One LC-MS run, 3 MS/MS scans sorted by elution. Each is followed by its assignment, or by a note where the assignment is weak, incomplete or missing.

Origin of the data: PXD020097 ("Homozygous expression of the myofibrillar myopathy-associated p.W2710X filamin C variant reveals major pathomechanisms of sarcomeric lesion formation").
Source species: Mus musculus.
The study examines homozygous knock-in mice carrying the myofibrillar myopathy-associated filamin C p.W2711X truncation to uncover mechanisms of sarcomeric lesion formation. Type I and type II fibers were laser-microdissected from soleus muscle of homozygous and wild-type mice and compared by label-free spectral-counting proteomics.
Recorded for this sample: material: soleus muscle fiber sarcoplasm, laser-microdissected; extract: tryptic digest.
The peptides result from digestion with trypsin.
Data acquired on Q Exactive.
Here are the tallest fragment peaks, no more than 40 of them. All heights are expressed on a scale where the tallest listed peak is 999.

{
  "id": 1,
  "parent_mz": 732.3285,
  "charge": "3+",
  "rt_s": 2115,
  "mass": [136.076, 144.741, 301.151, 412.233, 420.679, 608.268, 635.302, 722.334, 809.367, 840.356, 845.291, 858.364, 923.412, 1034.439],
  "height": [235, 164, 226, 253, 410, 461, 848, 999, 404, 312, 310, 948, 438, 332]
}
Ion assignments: 635.302 y6 | 722.334 y7 +S | 809.367 y8 +S | 923.412 y9 +N | 301.151 b2 +[+57.0215]-KD | 608.268 b5 +SGY | 858.364 b7 +YS | 1034.439 y10-H2O | 840.356 b7-H2O | 420.679 b7-H2O 2+ | 136.076 imm(Y)
Ranking:
#1 [+57.0215]-KDSGYYSLTAENSSGSDTQK | low, 40%
#2 anything else | low, 60%

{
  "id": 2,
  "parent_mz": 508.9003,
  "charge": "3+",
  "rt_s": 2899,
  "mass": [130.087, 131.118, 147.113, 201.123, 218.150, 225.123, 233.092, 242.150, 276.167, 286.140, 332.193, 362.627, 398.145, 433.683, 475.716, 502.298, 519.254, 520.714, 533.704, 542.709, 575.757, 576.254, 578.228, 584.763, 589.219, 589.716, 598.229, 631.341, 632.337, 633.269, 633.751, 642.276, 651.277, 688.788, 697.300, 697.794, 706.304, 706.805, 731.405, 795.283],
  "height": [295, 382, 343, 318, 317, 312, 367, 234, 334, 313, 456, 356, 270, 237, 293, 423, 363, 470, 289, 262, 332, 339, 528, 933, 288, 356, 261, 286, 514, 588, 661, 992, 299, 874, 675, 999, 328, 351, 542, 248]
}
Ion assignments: 147.113 y1 +K | 218.150 y2 +A | 332.193 y3 +N | 502.298 y5 +AV | 631.341 y6 +E | 584.763 y11 2+ | 642.276 y12 2+ +D | 706.304 y13 2+ +Q | 242.150 b2 +LQ | 795.283 b7 | 130.087 y1-NH3 | 201.123 y2-NH3 | 475.716 y9-H2O 2+ | 575.757 y11-H2O 2+ | 576.254 y11-NH3 2+ | 633.269 y12-H2O 2+ | 697.300 y13-H2O 2+ | 697.794 y13-NH3 2+ | 225.123 b2-NH3 | 706.805 y13 2+ 13C
Ranking:
#1 LQDAEEAVEAVNAK with a calcium ion in place of two protons (+37.947 Da); the site is not settled | high, 90%

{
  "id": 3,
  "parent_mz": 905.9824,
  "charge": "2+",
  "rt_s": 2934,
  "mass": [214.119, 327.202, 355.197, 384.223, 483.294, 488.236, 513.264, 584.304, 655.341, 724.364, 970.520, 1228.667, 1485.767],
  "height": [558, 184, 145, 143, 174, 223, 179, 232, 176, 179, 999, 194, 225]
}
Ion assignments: 488.236 y4 | 970.520 y9 | 214.119 b2 +[+57.0215]-VG | 327.202 b3 +L | 384.223 b4 +G | 513.264 b5 +E | 584.304 b6 +A | 655.341 b7 +A | 724.364 b8-H2O | 355.197 internal KPE | 483.294 internal PGTVK
Ranking:
#1 [+57.0215]-VGLGEAASVPGTVKPEDK | low, 40%
#2 anything else | low, 60%